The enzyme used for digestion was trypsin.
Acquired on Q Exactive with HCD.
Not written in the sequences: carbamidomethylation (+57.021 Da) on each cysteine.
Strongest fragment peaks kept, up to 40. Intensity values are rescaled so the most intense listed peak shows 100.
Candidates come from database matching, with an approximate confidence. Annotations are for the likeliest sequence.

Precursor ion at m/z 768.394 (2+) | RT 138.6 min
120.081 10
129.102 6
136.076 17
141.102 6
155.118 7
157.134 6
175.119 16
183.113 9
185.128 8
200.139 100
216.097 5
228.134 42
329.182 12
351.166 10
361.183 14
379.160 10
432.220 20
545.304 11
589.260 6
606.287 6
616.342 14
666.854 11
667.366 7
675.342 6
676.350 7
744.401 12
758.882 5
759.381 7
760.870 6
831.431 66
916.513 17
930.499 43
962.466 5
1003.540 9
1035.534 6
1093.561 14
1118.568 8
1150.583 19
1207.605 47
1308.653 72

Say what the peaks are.
175.119,y1
361.183,y3
432.220,y4
545.304,y5
616.342,y6
744.401,y7
831.431,y8
930.499,y9
1093.561,y10
1150.583,y11
1207.605,y12
1308.653,y13
228.134,b2
329.182,b3
606.287,b6
589.260,b6-17
200.139,a2
759.381,precursor-18^2
157.134,int. AL-28
185.128,int. AL
216.097,int. SQ
379.160,int. TGGY
136.076,imm. Y

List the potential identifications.
NITGGYVSQALAGER (99%)